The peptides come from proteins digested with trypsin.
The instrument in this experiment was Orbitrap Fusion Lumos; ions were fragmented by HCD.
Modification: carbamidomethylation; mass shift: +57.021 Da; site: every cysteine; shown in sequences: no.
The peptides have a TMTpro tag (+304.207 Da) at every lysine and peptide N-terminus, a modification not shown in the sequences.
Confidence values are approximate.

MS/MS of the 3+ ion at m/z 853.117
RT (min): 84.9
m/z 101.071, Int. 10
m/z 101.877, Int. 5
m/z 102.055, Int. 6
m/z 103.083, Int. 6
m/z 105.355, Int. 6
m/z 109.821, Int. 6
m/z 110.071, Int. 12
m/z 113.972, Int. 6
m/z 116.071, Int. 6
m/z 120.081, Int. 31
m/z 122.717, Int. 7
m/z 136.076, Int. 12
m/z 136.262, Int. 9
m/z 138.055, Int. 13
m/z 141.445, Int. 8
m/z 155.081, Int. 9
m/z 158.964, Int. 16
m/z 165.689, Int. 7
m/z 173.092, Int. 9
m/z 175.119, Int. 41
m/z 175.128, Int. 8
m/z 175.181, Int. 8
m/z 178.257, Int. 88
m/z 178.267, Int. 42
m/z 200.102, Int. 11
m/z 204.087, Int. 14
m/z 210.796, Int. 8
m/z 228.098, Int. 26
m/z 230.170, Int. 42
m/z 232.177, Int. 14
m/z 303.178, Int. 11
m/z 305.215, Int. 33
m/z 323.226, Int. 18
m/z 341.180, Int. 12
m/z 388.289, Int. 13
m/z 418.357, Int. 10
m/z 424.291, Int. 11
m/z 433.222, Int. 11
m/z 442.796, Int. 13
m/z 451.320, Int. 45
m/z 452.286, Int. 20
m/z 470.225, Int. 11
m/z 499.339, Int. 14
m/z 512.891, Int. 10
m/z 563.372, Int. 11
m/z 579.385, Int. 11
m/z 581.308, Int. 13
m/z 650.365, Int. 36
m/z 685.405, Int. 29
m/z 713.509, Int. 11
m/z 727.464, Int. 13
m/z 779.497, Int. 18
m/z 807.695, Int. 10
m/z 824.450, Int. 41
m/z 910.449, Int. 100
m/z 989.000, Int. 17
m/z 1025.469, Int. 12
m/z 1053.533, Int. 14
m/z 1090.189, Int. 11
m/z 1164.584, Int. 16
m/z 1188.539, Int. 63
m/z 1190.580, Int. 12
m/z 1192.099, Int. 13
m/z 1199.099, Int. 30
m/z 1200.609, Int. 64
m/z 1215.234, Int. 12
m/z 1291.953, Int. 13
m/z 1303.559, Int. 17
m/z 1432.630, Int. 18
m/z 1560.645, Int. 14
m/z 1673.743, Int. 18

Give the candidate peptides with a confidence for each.
* FKLQEDYDMESLFQR (0.99)

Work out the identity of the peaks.
m/z 910.449: y7
m/z 1188.539: y9
m/z 175.119: y1
m/z 824.450: b8^2
m/z 650.365: y5
m/z 305.215: cleaved tag
m/z 120.081: imm. F
m/z 685.405: b6^2
m/z 452.286: b1
m/z 1673.743: y13
m/z 1432.630: y11
m/z 1303.559: y10
m/z 989.000: b11-H2O^2
m/z 1053.533: y14^2
m/z 1560.645: y12
m/z 499.339: b3^2
m/z 1192.099: b14^2
m/z 442.796: b2^2
m/z 136.076: imm. Y
m/z 1025.469: y8
m/z 433.222: y3-NH3
m/z 563.372: b4^2
m/z 424.291: a1
m/z 303.178: y2
m/z 101.071: imm. Q
m/z 102.055: imm. E

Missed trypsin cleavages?
1 left uncut: after K2.